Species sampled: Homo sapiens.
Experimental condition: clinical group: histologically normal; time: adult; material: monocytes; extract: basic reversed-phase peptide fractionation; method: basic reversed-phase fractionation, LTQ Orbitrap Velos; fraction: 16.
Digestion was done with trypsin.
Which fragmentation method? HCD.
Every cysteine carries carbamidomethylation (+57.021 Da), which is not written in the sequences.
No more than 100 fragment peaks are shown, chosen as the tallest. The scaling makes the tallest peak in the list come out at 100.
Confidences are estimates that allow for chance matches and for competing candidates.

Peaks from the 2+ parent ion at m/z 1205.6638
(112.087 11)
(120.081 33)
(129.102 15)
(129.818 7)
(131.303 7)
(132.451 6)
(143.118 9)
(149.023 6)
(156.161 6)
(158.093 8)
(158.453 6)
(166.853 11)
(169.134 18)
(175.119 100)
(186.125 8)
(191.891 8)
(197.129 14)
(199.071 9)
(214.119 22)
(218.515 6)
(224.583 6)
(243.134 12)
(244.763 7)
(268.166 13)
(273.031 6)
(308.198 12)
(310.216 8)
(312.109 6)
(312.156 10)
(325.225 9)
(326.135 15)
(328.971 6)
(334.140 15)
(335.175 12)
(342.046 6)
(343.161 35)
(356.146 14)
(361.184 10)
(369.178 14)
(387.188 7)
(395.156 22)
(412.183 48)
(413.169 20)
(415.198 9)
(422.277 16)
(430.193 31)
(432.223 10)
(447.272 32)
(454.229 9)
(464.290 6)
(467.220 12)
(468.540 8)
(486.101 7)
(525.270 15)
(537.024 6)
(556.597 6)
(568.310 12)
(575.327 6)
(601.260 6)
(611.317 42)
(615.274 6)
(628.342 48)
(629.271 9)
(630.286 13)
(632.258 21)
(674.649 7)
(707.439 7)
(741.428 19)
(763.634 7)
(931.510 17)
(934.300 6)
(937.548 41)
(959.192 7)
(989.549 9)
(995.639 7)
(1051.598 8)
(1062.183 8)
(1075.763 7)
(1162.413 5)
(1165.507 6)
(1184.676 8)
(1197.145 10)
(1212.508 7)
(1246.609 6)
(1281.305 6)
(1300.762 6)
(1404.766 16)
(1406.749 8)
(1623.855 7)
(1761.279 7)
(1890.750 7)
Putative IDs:
  [Carbamyl]-GLESLPPLRPQQNPVLPVAGER [almost certain]
Bond coverage: 11 of 21 | From protein: Methionine--tRNA ligase, cytoplasmic (MARS1, P56192) | Organism: Homo sapiens | Neutral mass: 2409.313 Da
Peaks accounted for:
y1 175.119
y3 361.184
y4 432.223
y6 628.342
y7 741.428
y9 937.548
y10 1051.598
y13 1404.766
b2 214.119
b3 343.161
b4 430.193
y1-NH3 158.093
y4-NH3 415.198
y6-NH3 611.317
b4-H2O 412.183
b5-H2O 525.270
b9-NH3 989.549
a2 186.125
prec-NH3²⁺ 1197.145
int. PV-CO 169.134
int. PV 197.129
int. LE 243.134
int. PVA 268.166
int. LPP 308.198
int. PVAGE 454.229
Imm-R-NH3 112.087